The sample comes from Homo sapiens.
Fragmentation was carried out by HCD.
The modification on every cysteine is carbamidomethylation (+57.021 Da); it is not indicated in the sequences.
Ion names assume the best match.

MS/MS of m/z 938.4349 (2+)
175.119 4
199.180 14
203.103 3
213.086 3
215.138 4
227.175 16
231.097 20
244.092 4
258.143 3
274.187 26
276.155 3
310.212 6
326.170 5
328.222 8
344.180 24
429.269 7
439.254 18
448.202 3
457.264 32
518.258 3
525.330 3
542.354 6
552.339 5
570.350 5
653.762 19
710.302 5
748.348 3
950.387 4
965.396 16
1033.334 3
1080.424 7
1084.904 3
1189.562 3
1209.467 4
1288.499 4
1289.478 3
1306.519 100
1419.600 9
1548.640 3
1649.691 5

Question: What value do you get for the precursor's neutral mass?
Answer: The value is 1874.855 Da, the product of (m/z − 1.00728) and 2.

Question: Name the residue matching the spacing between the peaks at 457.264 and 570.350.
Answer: Delta = 113.086; match: leucine or isoleucine (L/I) (residue mass 113.084).

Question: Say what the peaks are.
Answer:
- 175.119: y_1
- 274.187: y_2
- 518.258: y_4
- 748.348: y_6
- 965.396: y_8
- 1080.424: y_9
- 1209.467: y_10
- 1306.519: y_11
- 653.762: y_11^2+
- 1419.600: y_12
- 710.302: y_12^2+
- 1548.640: y_13
- 1649.691: y_14
- 227.175: b_2
- 328.222: b_3
- 457.264: b_4
- 570.350: b_5
- 1288.499: y_11-H2O
- 310.212: b_3-H2O
- 439.254: b_4-H2O
- 552.339: b_5-H2O
- 199.180: a_2
- 429.269: a_4
- 542.354: a_5
- 203.103: internal TE-CO
- 213.086: internal TE-H2O
- 215.138: internal IT
- 231.097: internal TE
- 326.170: internal ITE-H2O
- 344.180: internal ITE

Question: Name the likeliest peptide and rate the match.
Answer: LITELPEDGCTEEDVR (prob. 99%)